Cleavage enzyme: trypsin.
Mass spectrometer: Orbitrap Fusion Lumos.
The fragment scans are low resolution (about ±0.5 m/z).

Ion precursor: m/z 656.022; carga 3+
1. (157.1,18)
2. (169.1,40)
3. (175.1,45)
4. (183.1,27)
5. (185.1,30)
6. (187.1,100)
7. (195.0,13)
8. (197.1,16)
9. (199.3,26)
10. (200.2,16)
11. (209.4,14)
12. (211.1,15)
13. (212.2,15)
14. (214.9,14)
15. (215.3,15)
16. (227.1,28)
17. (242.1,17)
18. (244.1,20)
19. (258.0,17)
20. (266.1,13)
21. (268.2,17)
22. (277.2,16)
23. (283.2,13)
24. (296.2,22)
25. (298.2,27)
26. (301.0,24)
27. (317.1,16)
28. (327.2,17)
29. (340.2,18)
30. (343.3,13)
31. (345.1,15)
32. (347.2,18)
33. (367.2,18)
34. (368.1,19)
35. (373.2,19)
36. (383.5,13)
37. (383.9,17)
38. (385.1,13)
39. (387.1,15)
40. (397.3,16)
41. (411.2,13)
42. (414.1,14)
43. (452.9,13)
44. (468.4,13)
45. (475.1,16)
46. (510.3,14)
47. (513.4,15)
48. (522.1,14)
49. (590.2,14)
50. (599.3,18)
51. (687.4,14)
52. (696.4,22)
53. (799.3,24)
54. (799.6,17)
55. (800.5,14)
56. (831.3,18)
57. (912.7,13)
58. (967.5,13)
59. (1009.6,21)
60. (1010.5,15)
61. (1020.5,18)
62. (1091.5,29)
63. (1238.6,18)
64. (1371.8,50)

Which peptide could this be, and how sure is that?
ILLAALTSSFM[+15.9949]LVGC[+57.0215]TPR
Chance of being right: 99%

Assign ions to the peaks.
157.1 is y1-18; 175.1 is y1; 187.1 is y3^2; 227.1 is b2; 340.2 is b3; 345.1 is y6^2; 373.2 is y3; 411.2 is b4; 590.2 is y5; 696.4 is b7; 1371.8 is y12

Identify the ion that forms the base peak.
That peak, m/z 187.1, is y3^2: the last 3 residues (TPR), charge 2+.

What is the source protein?
Outer membrane lipoprotein YnbE (ynbE, P64448), residues 3 to 20.

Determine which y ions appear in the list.
y1, y3, y5, y6 and y12.

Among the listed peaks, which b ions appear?
b2, b3, b4 and b7.